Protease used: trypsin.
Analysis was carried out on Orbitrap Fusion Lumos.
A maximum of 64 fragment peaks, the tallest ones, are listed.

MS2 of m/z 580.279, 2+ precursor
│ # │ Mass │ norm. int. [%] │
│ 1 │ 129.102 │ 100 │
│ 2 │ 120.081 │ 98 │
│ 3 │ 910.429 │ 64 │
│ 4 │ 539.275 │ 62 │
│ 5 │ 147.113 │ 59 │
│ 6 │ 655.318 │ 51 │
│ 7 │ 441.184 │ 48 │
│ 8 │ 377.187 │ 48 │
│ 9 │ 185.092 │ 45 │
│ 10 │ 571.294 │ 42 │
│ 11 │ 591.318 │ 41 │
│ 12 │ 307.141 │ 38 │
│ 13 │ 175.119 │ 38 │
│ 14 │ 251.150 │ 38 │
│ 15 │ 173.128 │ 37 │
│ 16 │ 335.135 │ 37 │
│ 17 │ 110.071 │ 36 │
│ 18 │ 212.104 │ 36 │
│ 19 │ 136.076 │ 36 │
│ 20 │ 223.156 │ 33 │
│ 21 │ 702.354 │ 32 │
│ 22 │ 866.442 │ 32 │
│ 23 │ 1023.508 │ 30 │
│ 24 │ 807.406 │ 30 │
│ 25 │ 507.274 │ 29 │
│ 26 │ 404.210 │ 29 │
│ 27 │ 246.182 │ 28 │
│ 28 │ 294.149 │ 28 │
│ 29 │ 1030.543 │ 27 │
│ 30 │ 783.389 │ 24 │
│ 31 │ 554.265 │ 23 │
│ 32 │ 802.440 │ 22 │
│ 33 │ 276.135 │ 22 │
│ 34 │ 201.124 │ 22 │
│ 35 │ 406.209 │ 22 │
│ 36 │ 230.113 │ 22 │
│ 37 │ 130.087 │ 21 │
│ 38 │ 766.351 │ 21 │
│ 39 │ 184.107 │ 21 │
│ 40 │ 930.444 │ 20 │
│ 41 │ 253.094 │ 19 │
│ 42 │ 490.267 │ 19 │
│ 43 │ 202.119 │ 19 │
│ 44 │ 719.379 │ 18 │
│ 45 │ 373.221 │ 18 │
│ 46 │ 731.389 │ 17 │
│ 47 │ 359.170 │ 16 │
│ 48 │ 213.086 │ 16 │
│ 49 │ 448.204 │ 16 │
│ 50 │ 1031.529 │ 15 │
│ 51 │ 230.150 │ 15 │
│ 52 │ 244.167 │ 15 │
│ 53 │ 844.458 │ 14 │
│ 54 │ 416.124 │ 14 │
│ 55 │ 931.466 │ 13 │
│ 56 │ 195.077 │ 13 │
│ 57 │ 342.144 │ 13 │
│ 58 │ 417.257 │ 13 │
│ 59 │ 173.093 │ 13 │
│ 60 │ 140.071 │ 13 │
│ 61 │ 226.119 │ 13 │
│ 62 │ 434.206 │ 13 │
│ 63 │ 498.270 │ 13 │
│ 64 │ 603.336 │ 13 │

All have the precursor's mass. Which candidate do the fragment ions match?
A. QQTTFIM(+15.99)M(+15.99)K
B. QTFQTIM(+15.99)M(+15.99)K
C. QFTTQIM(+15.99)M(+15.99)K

B, that is, QTFQTIM(+15.99)M(+15.99)K.

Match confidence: 99%
Fragment ions: 147.113 is y1; 294.149 is y2; 441.184 is y3; 554.265 is y4; 655.318 is y5; 783.389 is y6; 930.444 is y7; 230.113 is b2; 377.187 is b3; 719.379 is b6; 129.102 is y1-H2O; 130.087 is y1-NH3; 230.150 is y2-CH4SO; 490.267 is y4-CH4SO; 591.318 is y5-CH4SO; 766.351 is y6-NH3; 866.442 is y7-CH4SO; 212.104 is b2-H2O; 213.086 is b2-NH3; 359.170 is b3-H2O; 702.354 is b6-NH3; 202.119 is a2; 120.081 is immonium F